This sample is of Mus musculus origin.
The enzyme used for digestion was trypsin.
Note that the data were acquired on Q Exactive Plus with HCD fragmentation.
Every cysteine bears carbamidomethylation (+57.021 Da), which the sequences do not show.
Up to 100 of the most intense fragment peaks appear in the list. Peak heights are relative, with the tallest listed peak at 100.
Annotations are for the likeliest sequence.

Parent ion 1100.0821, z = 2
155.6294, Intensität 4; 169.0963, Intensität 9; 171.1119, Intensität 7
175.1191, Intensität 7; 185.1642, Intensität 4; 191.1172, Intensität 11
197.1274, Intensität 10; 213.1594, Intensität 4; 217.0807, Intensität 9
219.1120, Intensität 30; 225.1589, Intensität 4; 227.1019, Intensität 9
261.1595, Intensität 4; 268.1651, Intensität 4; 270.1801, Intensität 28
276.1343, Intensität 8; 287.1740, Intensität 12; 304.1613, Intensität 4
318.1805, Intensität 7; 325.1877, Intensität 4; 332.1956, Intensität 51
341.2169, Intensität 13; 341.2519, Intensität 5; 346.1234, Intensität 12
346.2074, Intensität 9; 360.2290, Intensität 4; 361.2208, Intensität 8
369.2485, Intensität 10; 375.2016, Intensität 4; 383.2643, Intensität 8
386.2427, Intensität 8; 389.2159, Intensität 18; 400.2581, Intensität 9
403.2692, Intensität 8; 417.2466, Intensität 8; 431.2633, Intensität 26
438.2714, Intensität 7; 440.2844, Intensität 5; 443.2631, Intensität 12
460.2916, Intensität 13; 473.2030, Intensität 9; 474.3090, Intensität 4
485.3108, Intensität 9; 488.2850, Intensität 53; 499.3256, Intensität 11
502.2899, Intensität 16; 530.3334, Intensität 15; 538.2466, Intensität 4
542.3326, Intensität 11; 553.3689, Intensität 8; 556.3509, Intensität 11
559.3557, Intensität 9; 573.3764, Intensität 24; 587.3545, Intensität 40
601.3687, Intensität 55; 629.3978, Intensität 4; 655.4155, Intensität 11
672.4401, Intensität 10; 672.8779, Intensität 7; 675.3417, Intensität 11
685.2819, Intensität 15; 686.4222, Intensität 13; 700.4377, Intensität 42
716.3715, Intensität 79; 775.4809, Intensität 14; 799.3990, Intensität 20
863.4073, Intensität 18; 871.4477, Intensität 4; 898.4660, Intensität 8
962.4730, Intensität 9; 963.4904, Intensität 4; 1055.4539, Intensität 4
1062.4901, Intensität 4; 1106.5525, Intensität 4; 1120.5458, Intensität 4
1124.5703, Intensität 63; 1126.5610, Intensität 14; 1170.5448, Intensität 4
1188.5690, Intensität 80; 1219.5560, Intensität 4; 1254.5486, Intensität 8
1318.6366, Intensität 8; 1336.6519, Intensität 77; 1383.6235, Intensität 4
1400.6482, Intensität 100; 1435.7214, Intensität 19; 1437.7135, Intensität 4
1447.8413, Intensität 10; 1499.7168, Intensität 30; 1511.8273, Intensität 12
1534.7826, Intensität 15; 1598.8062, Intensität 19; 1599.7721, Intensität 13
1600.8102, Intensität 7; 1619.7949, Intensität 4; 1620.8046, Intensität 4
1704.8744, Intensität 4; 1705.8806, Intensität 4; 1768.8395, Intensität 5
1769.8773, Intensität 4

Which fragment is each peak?
346.2074 y3
716.3715 y6
863.4073 y7
962.4730 y8
1188.5690 y10
1400.6482 y12
1499.7168 y13
219.1120 b2
332.1956 b3
431.2633 b4
488.2850 b5
601.3687 b6
700.4377 b7
1124.5703 y10-CH4SO
1336.6519 y12-CH4SO
1383.6235 y12-NH3
1435.7214 y13-CH4SO
1534.7826 y14-CH4SO
191.1172 a2
403.2692 a4
460.2916 a5
573.3764 a6
672.4401 a7
171.1119 GI internal
185.1642 LV-CO internal
197.1274 VP internal
213.1594 LV internal
227.1019 PE internal
261.1595 FL internal
270.1801 LVG internal
360.2290 FLV internal
369.2485 VGIV internal
383.2643 LVGI internal
417.2466 FLVG internal
473.2030 PEVM[Oxidation] internal
538.2466 PDPEV internal
685.2819 PDPEVM[Oxidation] internal

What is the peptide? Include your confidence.
AFLVGIVVPDPEVM[Oxidation]PSWAQK, 99%